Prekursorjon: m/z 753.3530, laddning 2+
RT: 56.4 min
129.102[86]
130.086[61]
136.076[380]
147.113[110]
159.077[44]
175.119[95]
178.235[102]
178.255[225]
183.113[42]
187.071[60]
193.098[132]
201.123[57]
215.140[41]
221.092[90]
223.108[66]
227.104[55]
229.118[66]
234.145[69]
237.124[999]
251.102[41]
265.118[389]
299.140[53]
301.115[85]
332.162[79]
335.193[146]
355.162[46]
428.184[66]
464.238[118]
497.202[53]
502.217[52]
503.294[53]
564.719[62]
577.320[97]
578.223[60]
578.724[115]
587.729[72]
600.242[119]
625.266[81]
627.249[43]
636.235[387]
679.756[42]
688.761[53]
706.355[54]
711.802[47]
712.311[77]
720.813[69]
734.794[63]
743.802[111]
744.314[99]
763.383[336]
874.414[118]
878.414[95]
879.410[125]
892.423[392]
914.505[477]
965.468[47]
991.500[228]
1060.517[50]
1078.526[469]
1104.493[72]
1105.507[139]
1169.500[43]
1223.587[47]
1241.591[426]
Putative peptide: TYYSVEGEIESTK
Confidence: 99%
Formula: C66H100N14O26
Theoretical neutral mass: 1504.6933 Da
Precursor mass error: -1.2 ppm
Matched intensity: 57%
Bond coverage: 9 of 12
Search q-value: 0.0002
Residues the ladder does not order: T1-Y2, G7-E8, S11-T12
Fragment assignments: {"y1-H2O": 129.102, "y1-NH3": 130.086, "imm Y": 136.076, "y1": 147.113, "EG-CO internal": 159.077, "EG internal": 187.071, "VE-CO internal": 201.123, "YS-CO internal": 223.108, "VE internal": 229.118, "a2": 237.124, "YS internal": 251.102, "b2": 265.118, "y3": 335.193, "b3": 428.184, "y4": 464.238, "b4-H2O": 497.202, "y5": 577.320, "y7": 763.383, "y8-H2O": 874.414, "y8": 892.423, "y9": 991.500, "y10-H2O": 1060.517, "y10": 1078.526, "y11-H2O": 1223.587, "y11": 1241.591}

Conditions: Species sampled: Moorella thermoacetica ATCC 39073. Proteins were cut into peptides with trypsin. Tandem mass spectra were obtained on Orbitrap Fusion Lumos by means of HCD fragmentation.